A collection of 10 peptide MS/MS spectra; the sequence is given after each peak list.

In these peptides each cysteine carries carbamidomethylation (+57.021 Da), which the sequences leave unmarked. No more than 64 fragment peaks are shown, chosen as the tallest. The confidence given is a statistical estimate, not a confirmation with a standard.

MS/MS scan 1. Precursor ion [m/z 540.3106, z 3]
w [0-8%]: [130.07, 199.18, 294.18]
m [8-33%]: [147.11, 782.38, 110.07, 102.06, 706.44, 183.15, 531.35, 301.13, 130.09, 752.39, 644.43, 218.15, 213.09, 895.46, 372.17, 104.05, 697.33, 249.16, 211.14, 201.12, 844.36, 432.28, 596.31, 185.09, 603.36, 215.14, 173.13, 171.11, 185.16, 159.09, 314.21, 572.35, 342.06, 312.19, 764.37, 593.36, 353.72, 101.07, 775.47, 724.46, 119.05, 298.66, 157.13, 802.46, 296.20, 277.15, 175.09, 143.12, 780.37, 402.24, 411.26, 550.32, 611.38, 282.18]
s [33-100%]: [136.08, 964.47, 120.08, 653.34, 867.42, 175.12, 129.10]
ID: TPLVTVLLEGPAHSGK
Confidence: confident
Protein match: N-ethylmaleimide-sensitive factor b isoform X1 (nsfb, A0ACD6B677); Residues: 534-549; Organism: Danio rerio; Neutral mass: 1617.910 Da
Annotation:
y7 653.34
y1-H2O 129.10
y1 147.11
y8 782.38
imm H 110.07
imm E 102.06
y1-NH3 130.09
y9 895.46
y6 596.31
a2 171.11
int(LVT) 314.21
b3 312.19
y8-H2O 764.37
b6-H2O 593.36
b7 724.46
y6^2 298.66
int(LVT-H2O) 296.20
b4 411.26
b6 611.38
b3-H2O 294.18

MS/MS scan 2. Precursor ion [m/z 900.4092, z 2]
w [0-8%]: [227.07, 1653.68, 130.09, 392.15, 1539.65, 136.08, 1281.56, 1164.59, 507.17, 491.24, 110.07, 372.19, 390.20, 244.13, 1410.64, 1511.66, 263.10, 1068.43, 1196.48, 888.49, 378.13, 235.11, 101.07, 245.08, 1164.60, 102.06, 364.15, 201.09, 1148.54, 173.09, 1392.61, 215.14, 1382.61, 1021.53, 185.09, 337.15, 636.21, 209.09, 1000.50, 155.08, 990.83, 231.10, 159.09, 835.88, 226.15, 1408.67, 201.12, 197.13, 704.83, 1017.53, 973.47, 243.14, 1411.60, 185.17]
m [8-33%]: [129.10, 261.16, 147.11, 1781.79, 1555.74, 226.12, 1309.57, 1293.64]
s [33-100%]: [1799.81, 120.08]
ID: [+42.0106]-SDFDEFERQLTENK
Confidence: confident
Protein match: Splicing factor U2AF subunit (u2af2a, E7F8Y4); Residues: 2-15; Organism: Danio rerio; Neutral mass: 1798.804 Da
Annotation:
precursor 1799.81
imm F 120.08
y1-H2O 129.10
y2 261.16
y1 147.11
y12 1555.74
b10 1309.57
y10 1293.64
b2-H2O 227.07
b13 1653.68
y1-NH3 130.09
b3 392.15
b12 1539.65
b4 507.17
y4 491.24
y3-H2O 372.19
y3 390.20
y2-NH3 244.13
b11 1410.64
a12 1511.66
int(DF) 263.10
b8 1068.43
b9 1196.48
y7 888.49
int(DFD) 378.13
int(DF-CO) 235.11
imm Q 101.07
b2 245.08
y9 1164.60
a1 102.06
a3 364.15
b11-H2O 1392.61
int(LT) 215.14
a11 1382.61
b5 636.21
y8-NH3 1000.50
int(TE) 231.10
y13^2 835.88
y11 1408.67
int(LT-H2O) 197.13
y11^2 704.83
y8 1017.53

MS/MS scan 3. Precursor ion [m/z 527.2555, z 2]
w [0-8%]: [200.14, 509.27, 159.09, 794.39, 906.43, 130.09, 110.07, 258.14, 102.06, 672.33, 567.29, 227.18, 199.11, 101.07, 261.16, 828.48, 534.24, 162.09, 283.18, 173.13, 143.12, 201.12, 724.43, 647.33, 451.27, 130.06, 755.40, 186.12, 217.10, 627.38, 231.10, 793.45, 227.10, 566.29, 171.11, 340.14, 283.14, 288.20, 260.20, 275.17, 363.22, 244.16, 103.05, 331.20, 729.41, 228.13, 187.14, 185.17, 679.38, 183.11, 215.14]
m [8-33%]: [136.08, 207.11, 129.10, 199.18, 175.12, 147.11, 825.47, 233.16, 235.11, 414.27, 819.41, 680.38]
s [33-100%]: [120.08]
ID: FSFYSFQK
Confidence: confident
Protein match: Neural cell adhesion molecule L1 (nrcama, A0A8M2BC02); Residues: 316-323; Organism: Danio rerio; Neutral mass: 1052.496 Da
Annotation:
imm F 120.08
imm Y 136.08
a2 207.11
y1-H2O 129.10
y1 147.11
b2 235.11
y6 819.41
y4 509.27
y7 906.43
y1-NH3 130.09
y2-NH3 258.14
y5 672.33
imm Q 101.07
b2-H2O 217.10
y2 275.17

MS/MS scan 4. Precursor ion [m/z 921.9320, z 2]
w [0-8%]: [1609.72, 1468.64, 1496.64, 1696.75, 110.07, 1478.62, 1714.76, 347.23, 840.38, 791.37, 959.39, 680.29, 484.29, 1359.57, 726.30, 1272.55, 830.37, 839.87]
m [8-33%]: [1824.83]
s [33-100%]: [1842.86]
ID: RQSEEAEEQANSHLSK
Confidence: fairly confident
Neutral mass: 1841.849 Da
Annotation:
precursor 1842.86
b14 1609.72
a13 1468.64
b13 1496.64
b15 1696.75
imm H 110.07
b13-H2O 1478.62
y3 347.23
b15-NH3^2 840.38
b8 959.39
b12^2 680.29
y4 484.29
b12 1359.57
b11 1272.55
b7 830.37
b15-H2O^2 839.87

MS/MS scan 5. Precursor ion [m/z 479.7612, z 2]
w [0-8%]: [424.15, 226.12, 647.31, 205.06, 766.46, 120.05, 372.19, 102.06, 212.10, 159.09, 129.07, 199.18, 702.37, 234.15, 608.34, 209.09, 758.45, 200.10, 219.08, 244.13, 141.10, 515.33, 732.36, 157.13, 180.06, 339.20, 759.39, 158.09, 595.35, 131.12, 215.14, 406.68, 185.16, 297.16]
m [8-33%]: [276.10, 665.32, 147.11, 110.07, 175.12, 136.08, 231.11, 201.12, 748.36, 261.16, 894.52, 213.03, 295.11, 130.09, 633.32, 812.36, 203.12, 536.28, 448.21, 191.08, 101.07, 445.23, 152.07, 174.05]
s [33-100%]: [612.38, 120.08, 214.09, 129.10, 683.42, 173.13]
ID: AGM[+15.9949]APLQVR
Confidence: confident
Protein match: Filamin-A isoform X1 (flna, A0A8M3AYA1); Residues: 1388-1396; Organism: Danio rerio; Neutral mass: 957.508 Da
Annotation:
y5 612.38
y6 683.42
b3 276.10
y1 175.12
a2 101.07
y7-CH4SO 766.46
b3-CH4SO 212.10
b2 129.07
y4 515.33
int(PLQ) 339.20
y1-NH3 158.09
y5-NH3 595.35

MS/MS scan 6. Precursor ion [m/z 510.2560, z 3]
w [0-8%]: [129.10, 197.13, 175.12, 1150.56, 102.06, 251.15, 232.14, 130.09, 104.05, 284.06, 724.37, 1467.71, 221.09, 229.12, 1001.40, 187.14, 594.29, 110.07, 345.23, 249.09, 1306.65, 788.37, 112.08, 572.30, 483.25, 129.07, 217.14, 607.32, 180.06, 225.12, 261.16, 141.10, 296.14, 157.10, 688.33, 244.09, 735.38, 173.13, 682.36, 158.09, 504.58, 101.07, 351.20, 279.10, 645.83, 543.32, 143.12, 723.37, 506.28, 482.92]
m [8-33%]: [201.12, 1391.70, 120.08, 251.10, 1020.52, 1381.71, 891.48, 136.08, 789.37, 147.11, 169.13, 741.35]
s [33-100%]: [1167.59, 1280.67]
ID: M[+15.9949]TIFERENFLGR
Confidence: confident
Protein match: Crystallin, beta A1, like 1 (cryba1l1, A0A8M1N5I8); Residues: 119-130; Organism: Danio rerio; Neutral mass: 1527.746 Da
Annotation:
y9 1167.59
y10 1280.67
imm F 120.08
y8 1020.52
y11 1381.71
y7 891.48
y1 175.12
y9-NH3 1150.56
imm E 102.06
y2 232.14
imm M 104.05
a2 221.09
y3 345.23
b2 249.09
int(IF) 261.16
int(EN) 244.09
y6 735.38
y11-H2O^2 682.36
y1-NH3 158.09
precursor-NH3^3 504.58

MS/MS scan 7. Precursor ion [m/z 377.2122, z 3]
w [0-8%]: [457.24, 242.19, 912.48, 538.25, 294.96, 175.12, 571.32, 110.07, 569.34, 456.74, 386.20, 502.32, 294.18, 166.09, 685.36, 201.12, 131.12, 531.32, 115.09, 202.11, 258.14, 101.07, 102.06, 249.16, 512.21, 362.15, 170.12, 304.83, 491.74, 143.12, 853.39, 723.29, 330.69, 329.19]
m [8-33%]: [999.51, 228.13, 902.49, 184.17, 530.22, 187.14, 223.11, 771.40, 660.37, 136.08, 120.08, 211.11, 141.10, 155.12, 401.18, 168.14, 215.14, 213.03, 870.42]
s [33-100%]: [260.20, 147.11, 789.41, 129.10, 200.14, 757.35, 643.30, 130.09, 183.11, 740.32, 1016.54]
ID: LNIEERDIK
Confidence: confident
Neutral mass: 1128.615 Da
Annotation:
y2 260.20
y1 147.11
y6 789.41
y1-H2O 129.10
a2 200.14
y1-NH3 130.09
y8 1016.54
y8-NH3 999.51
b2 228.13
y7 902.49
int(EERD) 530.22
y6-H2O 771.40
y5 660.37
b2-NH3 211.11
int(ERD) 401.18
y2-H2O 242.19
y6-H2O^2 386.20
y4 531.32
imm E 102.06
y5^2 330.69

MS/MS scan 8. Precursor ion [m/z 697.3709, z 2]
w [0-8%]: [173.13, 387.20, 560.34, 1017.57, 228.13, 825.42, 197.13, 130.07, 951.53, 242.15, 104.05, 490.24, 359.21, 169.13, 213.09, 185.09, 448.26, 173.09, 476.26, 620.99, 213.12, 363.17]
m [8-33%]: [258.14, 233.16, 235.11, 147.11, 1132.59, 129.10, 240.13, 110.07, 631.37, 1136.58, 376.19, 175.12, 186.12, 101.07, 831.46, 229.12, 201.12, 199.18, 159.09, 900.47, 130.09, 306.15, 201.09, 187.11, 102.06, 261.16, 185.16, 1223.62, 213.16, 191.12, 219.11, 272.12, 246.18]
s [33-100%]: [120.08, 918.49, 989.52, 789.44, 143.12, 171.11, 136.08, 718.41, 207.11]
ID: GLSFAEASASNLVK
Confidence: confident
Protein match: Adducin 3 (gamma) a (add3a, A0A2R8Q5P5); Residues: 178-191; Organism: Danio rerio; Neutral mass: 1392.727 Da
Annotation:
imm F 120.08
y9 918.49
y10 989.52
y8 789.44
a2 143.12
b2 171.11
y7 718.41
int(SF-CO) 207.11
b3 258.14
int(SF) 235.11
y1 147.11
y1-H2O 129.10
b3-H2O 240.13
y6 631.37
y11 1136.58
int(LS) 201.12
y9-H2O 900.47
y1-NH3 130.09
int(SFA) 306.15
int(AE) 201.09
imm E 102.06
int(LV-CO) 185.16
y12 1223.62
int(LV) 213.16
int(FA-CO) 191.12
int(FA) 219.11
int(AEA) 272.12
y2 246.18
int(LS-CO) 173.13
b4-H2O 387.20
y5 560.34
int(NL) 228.13
int(AE-CO) 173.09

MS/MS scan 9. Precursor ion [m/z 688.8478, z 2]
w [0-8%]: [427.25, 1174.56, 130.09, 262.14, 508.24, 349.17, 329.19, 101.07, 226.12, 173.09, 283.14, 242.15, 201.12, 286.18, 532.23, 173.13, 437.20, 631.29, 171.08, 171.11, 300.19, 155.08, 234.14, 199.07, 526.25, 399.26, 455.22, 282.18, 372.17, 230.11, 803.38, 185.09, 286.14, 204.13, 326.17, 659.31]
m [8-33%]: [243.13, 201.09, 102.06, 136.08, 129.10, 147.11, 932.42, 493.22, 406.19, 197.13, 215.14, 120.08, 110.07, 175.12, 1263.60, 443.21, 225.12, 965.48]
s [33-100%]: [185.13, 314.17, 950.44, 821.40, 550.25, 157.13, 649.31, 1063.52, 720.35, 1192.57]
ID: LAELETAVGSGSDK
Confidence: confident
Protein match: Dynactin subunit 2 (dctn2, Q7T3H1); Residues: 235-248; Organism: Danio rerio; Neutral mass: 1375.681 Da
Annotation:
b2 185.13
b3 314.17
y10 950.44
y9 821.40
y6 550.25
a2 157.13
y7 649.31
y11 1063.52
y8 720.35
y12 1192.57
int(EL) 243.13
int(AE) 201.09
imm E 102.06
y1-H2O 129.10
y1 147.11
y10-H2O 932.42
y5 493.22
y4 406.19
int(EL-CO) 215.14
y13 1263.60
int(AELE) 443.21
int(EL-H2O) 225.12
b4 427.25
y12-H2O 1174.56
y1-NH3 130.09
y2 262.14
y3 349.17
int(TA) 173.09
a3 286.18
y6-H2O 532.23
int(AV) 171.11
int(TA-H2O) 155.08
a4 399.26
int(ELE) 372.17
y9-H2O 803.38

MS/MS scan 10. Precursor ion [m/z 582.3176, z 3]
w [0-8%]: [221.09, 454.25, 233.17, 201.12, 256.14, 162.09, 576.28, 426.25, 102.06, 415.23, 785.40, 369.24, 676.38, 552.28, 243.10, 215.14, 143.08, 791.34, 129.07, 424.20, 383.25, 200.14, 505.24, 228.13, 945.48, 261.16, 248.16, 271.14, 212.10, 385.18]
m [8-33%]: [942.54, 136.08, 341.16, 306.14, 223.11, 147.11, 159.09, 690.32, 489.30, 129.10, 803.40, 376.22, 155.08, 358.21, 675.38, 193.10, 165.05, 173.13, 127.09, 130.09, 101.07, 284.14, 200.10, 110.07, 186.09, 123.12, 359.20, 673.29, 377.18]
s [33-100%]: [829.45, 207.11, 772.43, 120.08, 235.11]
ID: SFAAQANIIGPWIQTK
Confidence: confident
Protein match: Actinin alpha 3b (actn3b, Q8AX99); Residues: 645-660; Organism: Danio rerio; Neutral mass: 1743.931 Da
Annotation:
y7 829.45
a2 207.11
y6 772.43
imm F 120.08
b2 235.11
y8 942.54
int(GPW) 341.16
b3 306.14
y1 147.11
imm W 159.09
b7 690.32
y4 489.30
y1-H2O 129.10
b8 803.40
y3 376.22
int(GP) 155.08
y3-H2O 358.21
y5 675.38
int(GP-CO) 127.09
y1-NH3 130.09
imm Q 101.07
int(PW) 284.14
int(AQ) 200.10
int(AN) 186.09
y3-NH3 359.20
b7-NH3 673.29
b4 377.18
int(PW-CO) 256.14
b6 576.28
y7^2 415.23
y12-NH3^2 676.38
int(AA) 143.08
int(NI-CO) 200.14
b5 505.24
int(NI) 228.13
y2 248.16
int(AAQ) 271.14
int(AQAN) 385.18

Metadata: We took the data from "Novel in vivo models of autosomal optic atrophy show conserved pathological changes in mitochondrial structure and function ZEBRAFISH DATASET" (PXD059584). Species: Danio rerio. Digestion protease: trypsin. Spectrometer: Q Exactive. Fragments with a clear isotope pattern were recalculated as singly charged ions.